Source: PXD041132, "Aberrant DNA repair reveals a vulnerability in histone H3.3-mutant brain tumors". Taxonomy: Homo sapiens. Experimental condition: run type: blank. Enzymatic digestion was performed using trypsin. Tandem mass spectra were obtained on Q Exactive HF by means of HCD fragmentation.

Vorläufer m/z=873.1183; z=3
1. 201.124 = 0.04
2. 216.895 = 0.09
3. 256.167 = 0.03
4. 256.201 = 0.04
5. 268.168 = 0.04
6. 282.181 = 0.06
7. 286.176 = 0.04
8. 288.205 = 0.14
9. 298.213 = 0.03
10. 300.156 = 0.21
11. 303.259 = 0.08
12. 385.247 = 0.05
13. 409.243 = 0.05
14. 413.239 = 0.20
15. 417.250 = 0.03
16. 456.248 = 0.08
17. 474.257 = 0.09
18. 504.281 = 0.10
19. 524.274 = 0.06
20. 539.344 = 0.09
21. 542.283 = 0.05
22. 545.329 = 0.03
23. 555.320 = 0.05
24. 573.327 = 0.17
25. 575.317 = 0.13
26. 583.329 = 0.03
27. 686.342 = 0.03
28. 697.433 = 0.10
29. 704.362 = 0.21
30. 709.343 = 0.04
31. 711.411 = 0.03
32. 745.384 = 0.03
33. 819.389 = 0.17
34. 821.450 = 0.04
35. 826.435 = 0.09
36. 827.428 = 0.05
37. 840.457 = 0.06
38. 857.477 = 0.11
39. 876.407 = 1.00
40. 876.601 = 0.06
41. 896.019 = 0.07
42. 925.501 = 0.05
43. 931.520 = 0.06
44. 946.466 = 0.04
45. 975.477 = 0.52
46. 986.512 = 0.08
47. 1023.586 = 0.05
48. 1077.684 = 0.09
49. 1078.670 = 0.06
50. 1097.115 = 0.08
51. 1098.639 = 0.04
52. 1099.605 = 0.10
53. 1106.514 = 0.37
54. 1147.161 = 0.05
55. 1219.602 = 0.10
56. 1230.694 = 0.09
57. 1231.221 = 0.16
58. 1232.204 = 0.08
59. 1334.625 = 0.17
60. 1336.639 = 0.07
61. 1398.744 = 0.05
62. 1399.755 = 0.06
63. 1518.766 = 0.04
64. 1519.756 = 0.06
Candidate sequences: {"STTK[Propionyl]VGNIEIK[Propionyl]DLMVGDEASELR": "85%"}
PTMs: propionylation on K4 and propionylation on K11
Calculated mass: 2616.3316 Da
Mass error: +0.5 ppm
Protein: Actin-related protein 2 (ACTR2, P61160)
Position in protein: 43-65
Precursor neutral mass: 2616.333 Da
Assigned peaks: {"y8": 876.41, "y9": 975.48, "y10": 1106.51, "y6": 704.36, "int K[Propionyl]D": 300.16, "int IK[Propionyl]D": 413.24, "b5": 573.33, "y12": 1334.63, "y7": 819.39, "y2": 288.21, "y5": 575.32, "b8": 857.48, "b10": 1099.61, "y11": 1219.60, "y4": 504.28, "b4": 474.26, "b4-H2O": 456.25, "b9": 986.51, "b12 13C": 1399.76, "b8-NH3": 840.46, "b5-H2O": 555.32, "b12": 1398.74, "int TK[Propionyl]V": 385.25, "int EIK[Propionyl]D": 542.28, "int TK[Propionyl]-H2O": 268.17, "y13": 1518.77, "int TK[Propionyl]": 286.18, "a5": 545.33, "y3": 417.25, "y6-H2O": 686.34, "int IK[Propionyl]": 298.21}